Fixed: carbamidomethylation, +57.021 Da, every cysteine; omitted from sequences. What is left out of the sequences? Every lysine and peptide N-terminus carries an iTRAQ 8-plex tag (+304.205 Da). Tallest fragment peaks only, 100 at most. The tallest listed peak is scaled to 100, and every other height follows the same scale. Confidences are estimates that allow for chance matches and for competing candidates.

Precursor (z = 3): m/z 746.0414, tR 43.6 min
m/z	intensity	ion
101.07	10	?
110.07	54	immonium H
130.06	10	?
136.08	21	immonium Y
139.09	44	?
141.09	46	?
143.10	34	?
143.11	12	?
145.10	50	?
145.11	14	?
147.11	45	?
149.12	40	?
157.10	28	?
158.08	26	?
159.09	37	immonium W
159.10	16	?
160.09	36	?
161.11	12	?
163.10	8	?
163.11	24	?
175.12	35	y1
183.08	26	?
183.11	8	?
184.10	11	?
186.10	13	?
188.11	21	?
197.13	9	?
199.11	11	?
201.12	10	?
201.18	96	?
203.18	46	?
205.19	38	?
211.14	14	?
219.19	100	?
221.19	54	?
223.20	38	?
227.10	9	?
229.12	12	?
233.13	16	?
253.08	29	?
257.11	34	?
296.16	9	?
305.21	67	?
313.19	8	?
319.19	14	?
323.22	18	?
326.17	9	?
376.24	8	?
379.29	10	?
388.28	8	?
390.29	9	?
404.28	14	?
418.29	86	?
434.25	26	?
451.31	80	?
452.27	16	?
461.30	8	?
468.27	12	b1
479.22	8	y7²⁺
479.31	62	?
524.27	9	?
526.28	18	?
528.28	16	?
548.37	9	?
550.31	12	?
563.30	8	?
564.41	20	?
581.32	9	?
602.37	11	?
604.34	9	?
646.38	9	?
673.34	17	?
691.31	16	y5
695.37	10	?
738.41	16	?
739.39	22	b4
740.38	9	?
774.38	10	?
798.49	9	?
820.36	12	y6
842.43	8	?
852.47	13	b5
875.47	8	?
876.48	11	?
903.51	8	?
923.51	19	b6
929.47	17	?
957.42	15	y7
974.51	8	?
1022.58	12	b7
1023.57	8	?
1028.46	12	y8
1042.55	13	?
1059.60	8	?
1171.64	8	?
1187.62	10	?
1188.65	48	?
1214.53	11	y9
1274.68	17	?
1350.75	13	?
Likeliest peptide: YGVDLAVWAHEHSYER - fairly high
Modifications: only the fixed ones | Molecular formula: C95[13C]7H146N27[15N]O29 | Matched intensity: 14% | Neutral mass: 2235.102 Da

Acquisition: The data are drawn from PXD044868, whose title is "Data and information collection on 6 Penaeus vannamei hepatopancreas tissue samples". Sample source (organism): Penaeus vannamei. Experimental condition: material: hepatopancreas; treatment: white spot syndrome virus infection; time: 12 h post infection. Digested with trypsin. The instrument was Q Exactive HF.